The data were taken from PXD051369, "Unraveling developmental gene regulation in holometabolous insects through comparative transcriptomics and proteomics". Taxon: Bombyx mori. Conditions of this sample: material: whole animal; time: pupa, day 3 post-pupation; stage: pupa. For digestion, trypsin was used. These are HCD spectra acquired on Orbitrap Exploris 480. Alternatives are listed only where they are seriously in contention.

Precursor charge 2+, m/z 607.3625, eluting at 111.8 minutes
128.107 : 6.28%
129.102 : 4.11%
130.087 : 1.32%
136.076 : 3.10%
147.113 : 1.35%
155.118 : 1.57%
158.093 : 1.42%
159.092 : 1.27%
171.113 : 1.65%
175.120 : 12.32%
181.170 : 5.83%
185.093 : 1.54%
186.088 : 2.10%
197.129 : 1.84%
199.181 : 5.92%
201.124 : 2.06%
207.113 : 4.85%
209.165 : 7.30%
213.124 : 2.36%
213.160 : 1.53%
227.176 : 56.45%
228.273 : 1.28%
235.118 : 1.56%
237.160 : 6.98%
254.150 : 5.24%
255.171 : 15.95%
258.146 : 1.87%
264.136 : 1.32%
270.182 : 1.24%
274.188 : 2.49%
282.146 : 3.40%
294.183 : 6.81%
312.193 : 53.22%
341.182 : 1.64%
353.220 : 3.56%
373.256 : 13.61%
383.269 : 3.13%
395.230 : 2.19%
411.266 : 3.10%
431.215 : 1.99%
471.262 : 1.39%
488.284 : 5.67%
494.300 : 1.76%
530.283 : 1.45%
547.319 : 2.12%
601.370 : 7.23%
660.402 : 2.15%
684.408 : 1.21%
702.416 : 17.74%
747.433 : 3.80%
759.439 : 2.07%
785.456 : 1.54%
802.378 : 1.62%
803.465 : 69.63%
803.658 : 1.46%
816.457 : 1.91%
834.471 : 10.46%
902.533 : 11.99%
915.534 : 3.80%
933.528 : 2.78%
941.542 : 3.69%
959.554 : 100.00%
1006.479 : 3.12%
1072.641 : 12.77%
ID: (ac)-VLGVTTLDVVR
Probability correct: 80%
Competing matches: nothing close
Ions assigned:
  158.093 y1-NH3
  171.113 internal LG
  175.120 y1
  201.124 internal VT
  227.176 a2
  237.160 b2-H2O
  255.171 b2
  258.146 internal GVT
  270.182 internal LGV
  274.188 y2
  294.183 b3-H2O
  312.193 b3
  373.256 y3
  383.269 a4
  411.266 b4
  431.215 internal TTLD
  471.262 y4-NH3
  488.284 y4
  494.300 b5-H2O
  601.370 y5
  684.408 y6-H2O
  702.416 y6
  785.456 y7-H2O
  803.465 y7
  902.533 y8
  941.542 y9-H2O
  959.554 y9
  1072.641 y10